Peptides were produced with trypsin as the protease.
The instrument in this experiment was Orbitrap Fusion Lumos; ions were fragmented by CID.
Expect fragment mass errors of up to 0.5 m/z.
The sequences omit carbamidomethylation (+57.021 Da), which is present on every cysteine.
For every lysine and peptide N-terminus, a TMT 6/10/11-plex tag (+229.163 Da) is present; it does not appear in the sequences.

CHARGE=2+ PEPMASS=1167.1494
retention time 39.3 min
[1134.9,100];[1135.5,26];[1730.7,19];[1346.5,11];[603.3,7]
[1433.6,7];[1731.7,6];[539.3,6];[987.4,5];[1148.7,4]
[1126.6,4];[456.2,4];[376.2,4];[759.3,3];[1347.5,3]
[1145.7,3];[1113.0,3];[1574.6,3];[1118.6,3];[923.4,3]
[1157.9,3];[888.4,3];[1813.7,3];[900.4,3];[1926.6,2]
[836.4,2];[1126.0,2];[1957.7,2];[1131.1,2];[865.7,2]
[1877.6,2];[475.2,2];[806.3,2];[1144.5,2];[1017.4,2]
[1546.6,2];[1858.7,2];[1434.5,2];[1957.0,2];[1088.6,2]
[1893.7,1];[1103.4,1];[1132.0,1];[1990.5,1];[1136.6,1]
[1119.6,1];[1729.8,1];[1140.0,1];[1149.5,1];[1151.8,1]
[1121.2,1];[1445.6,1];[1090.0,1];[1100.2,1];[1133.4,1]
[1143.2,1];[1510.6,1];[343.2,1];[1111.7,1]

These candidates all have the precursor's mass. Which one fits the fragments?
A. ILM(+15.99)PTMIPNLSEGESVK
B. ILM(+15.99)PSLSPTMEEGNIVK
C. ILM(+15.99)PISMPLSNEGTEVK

The answer is B, ILM(+15.99)PSLSPTMEEGNIVK. Matched b and y ions stand at 11 for A, 21 for B and 13 for C.

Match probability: 99%
Peak labels:
376.2  y1
475.2  y2
888.4  y6
1017.4  y7
1346.5  y10
1433.6  y11
1730.7  y14
865.7  y14++
456.2  b2
603.3  b3
900.4  b6
987.4  b7
1445.6  b11
1574.6  b12
1858.7  b15
1157.9  prec-H2O++
1347.5  y10 isotope
1434.5  y11 isotope
1731.7  y14 isotope